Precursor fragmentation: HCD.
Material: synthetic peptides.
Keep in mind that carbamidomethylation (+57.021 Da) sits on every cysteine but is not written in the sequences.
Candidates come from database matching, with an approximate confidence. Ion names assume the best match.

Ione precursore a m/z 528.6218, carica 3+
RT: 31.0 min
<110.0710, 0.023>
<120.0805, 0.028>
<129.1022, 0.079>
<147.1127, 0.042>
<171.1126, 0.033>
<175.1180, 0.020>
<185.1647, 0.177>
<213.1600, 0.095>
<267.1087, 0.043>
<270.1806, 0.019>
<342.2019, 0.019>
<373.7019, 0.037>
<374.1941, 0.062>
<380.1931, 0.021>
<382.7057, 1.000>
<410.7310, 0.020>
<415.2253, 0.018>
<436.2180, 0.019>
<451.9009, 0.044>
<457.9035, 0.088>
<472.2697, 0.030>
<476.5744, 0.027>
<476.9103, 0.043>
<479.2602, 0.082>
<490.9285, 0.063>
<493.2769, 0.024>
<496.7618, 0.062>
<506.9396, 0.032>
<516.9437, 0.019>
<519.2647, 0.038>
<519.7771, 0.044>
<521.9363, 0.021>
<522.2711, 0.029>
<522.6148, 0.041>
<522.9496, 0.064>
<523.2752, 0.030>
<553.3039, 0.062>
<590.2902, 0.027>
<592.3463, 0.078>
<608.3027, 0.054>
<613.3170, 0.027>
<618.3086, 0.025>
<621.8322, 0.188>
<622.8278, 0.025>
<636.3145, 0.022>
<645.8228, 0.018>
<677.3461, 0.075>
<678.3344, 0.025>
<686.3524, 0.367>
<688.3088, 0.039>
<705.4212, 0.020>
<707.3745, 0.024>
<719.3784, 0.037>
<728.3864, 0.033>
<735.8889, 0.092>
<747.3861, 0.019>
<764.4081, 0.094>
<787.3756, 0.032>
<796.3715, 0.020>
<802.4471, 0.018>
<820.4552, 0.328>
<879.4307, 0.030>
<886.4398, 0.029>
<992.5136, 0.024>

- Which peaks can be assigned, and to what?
  y1+ +K at 147.1127, y6+ at 764.4081, y6++ at 382.7057, y7+ +D at 879.4307, y8+ +L at 992.5136, y8++ at 496.7618, y9++ +L at 553.3039, y10++ +H at 621.8322, y11++ +E at 686.3524, y11+++ at 457.9035, y12++ +V at 735.8889, y12+++ at 490.9285, b2+ +LV at 213.1600, b3+ +E at 342.2019, b4+ +H at 479.2602, b5+ +L at 592.3463, b6+ +L at 705.4212, b7+ +D at 820.4552, b7++ at 410.7310, b12++ at 719.3784, y1-H2O+ at 129.1022, y6-H2O++ at 373.7019, y6-NH3++ at 374.1941, y10-NH3++ at 613.3170, y11-H2O++ at 677.3461, b7-H2O+ at 802.4471, a2+ at 185.1647, parent-H2O+++ at 522.6148, parent-NH3+++ at 522.9496, internal EH at 267.1087, internal EHL at 380.1931, internal EHLL at 493.2769, immonium H at 110.0710

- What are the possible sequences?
  #1 LVEHLLDPSRYNK (prob. 99%)